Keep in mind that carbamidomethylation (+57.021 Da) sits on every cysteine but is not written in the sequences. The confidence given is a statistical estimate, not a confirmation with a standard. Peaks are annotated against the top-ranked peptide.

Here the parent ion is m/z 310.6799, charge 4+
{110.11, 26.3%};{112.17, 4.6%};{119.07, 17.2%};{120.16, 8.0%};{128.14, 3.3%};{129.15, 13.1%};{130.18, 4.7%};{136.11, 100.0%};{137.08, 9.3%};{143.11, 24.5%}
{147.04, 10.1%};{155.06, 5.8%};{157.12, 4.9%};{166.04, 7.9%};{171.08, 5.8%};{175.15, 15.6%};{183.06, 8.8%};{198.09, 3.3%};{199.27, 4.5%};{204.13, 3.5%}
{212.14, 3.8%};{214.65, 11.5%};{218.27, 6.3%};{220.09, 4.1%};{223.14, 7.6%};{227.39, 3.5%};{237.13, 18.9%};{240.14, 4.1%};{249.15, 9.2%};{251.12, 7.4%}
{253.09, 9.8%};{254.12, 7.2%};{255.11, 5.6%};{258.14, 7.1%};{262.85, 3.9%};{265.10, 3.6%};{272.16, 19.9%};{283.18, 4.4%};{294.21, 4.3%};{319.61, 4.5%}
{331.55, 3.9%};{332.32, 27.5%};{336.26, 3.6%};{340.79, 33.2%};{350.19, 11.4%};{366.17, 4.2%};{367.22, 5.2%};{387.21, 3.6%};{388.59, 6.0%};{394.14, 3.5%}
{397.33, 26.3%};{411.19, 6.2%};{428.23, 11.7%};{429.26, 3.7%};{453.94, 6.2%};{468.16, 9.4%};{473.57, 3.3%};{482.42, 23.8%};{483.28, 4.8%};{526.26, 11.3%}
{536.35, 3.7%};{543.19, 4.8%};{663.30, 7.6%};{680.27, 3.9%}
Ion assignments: 110.11 = imm(H) | 136.11 = imm(Y) | 175.15 = y1 | 214.65 = y3^2 | 249.15 = a2 | 272.16 = y2 | 340.79 = y5^2 | 397.33 = y6^2 | 428.23 = y3 | 482.42 = y8^2 | 526.26 = y4-NH3 | 543.19 = y4 | 680.27 = y5
Rank 1: YLGLIHDRPR - 0.99
Mass error: +1.7 ppm
Intensity explained: 45%
Cleavages seen: 7 of 9
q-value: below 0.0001
Protein: Uncharacterized protein (SPN3US_0127, G5DEM0)
Residues: 107-116
Neutral mass: 1238.690 Da

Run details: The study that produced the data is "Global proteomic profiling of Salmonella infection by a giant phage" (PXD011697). The origin of the sample is Salmonella phage SPN3US. Conditions of this sample: material: cells; medium: M9CA medium with glucose. The digestion used trypsin. Spectra were acquired on Orbitrap Fusion Lumos. Fragment masses are of low resolution, good to about 0.5 m/z.